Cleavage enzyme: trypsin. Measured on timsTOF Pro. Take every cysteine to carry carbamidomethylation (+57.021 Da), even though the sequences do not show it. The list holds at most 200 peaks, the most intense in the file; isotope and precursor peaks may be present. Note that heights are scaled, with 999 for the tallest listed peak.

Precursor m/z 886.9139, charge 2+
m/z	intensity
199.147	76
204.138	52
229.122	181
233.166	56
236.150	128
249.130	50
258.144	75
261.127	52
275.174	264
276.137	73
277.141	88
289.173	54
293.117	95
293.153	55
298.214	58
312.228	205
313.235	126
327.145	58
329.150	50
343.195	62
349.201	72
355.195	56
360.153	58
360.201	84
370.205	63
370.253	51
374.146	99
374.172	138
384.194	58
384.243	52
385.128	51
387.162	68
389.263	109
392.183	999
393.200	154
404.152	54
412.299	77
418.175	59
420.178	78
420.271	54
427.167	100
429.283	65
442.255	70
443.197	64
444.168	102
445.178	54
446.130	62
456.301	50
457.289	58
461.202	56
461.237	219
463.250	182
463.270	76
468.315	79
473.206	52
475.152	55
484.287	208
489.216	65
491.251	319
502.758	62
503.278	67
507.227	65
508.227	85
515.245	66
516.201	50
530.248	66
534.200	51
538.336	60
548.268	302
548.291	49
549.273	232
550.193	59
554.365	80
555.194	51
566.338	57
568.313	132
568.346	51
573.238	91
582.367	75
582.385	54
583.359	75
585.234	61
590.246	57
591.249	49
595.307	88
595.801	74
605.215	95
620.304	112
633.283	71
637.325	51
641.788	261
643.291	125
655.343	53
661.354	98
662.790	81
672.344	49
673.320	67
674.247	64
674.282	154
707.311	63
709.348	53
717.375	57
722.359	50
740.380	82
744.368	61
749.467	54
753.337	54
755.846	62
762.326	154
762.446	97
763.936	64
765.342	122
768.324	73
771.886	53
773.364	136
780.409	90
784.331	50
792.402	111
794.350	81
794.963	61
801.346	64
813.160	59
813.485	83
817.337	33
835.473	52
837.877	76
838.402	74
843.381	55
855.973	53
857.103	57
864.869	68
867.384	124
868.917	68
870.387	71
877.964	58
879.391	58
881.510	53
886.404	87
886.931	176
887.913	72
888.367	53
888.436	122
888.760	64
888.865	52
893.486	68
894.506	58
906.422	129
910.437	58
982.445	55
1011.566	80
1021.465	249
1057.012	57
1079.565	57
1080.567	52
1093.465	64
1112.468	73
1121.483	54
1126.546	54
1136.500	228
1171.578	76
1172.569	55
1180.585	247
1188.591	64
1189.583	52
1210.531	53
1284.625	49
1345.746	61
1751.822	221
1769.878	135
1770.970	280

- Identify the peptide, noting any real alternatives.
  VEYVFNDNMISQGEK 99%

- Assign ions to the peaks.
  m/z 392.183: b3
m/z 491.251: b4
m/z 548.268: y5
m/z 641.788: y11++
m/z 1021.465: y9
m/z 461.237: y4
m/z 229.122: b2
m/z 374.172: b3-H2O
m/z 906.422: y8
m/z 867.384: b7
m/z 620.304: b5-H2O
m/z 792.402: y7
m/z 661.354: y6
m/z 258.144: y2-H2O
m/z 1112.468: b9
m/z 633.283: y11-NH3++
m/z 530.248: y5-H2O

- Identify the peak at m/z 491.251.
  The peak at m/z 491.251 belongs to b4, i.e. the first 4 residues (VEYV), charge 1+.

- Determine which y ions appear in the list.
  y4, y5, y6, y7, y8, y9 and y11.

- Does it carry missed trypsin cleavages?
  No, none.

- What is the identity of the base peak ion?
  For m/z 392.183, the assignment is b3: the first 3 residues (VEY), charge 1+.